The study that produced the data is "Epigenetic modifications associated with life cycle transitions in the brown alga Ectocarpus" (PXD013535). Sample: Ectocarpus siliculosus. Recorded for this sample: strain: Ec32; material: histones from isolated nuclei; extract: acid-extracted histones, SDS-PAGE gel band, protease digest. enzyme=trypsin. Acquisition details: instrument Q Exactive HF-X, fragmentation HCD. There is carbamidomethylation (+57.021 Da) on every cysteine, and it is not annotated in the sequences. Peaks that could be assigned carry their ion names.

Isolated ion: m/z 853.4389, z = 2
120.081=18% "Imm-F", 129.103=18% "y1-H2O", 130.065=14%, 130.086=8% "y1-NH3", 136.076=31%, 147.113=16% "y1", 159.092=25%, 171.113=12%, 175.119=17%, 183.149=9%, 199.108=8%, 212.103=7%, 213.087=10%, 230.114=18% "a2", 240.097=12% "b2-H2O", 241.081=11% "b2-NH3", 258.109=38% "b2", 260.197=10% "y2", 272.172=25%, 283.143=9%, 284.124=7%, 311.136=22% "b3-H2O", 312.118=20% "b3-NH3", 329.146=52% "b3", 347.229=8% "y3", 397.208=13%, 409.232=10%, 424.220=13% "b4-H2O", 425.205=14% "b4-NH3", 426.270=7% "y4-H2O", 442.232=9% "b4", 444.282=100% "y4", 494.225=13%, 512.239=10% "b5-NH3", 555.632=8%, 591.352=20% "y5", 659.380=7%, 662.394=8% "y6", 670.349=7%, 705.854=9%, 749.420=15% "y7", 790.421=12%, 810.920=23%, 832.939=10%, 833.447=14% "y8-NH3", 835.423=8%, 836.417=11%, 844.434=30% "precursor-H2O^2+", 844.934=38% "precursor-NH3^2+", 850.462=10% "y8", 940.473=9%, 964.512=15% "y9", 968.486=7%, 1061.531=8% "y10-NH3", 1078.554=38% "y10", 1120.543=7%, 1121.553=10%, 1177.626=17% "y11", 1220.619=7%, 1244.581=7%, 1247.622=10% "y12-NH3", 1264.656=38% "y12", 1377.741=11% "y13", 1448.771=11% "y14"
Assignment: QEALSVNNTSAFPSLK (near certain)
Elemental formula: C74H120N20O26
Precursor error: -2.9 ppm
Bonds covered: 14 of 15
From protein: Uncharacterized protein (Esi_0444_0011, D7G1A8)
Position in protein: 175-190
Neutral mass: 1704.863 Da
Order not shown by the fragments: Q1-E2